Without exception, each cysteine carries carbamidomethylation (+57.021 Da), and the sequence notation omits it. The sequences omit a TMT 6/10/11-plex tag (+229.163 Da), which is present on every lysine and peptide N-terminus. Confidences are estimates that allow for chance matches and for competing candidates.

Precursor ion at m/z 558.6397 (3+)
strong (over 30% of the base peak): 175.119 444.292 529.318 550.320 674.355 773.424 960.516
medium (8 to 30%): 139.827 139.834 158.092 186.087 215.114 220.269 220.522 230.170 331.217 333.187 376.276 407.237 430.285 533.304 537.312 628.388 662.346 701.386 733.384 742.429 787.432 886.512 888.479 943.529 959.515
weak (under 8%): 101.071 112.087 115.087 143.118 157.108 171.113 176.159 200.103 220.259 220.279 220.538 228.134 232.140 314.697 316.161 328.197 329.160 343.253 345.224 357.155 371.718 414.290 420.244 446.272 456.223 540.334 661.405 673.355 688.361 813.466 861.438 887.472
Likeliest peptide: LADVNAQAESISAR
Confidence: confident, 99%
Other candidates: n/a
PTMs: only the fixed ones
Molecular formula: C67[13C]4H121N20[15N]O25
Species: Oceanidesulfovibrio marinus
Stretches of unproven order: S12-A13
Peak labels: y(1) (175.119); y(3) (333.187); y(4) (446.272); y(5) (533.304); y(6) (662.346); y(7) (733.384); y(8) (861.438); b(1) (343.253); b(2) (414.290); b(3) (529.318); b(4) (628.388); b(5) (742.429); b(6) (813.466); y(1)-18 (157.108); y(1)-17 (158.092); y(3)-17 (316.161); Q immonium (101.071); R-17 immonium (112.087); tag ion (230.170)
Probable co-eluting peptide: TVEDVLGR/2 at m/z 559.32, with y(2) (232.140); y(3) (345.224); b(2) (430.285); y(4) (444.292); b(4) (674.355); y(6) (688.361); b(5) (773.424); y(7) (787.432); b(6) (886.512); b(7) (943.529)

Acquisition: Source species: Oceanidesulfovibrio marinus. Sample details: run type: fraction series; strain: CS1; material: cells. Enzyme used for proteolysis: trypsin. The mass spectrometer used was Q Exactive Plus, with HCD as the fragmentation method.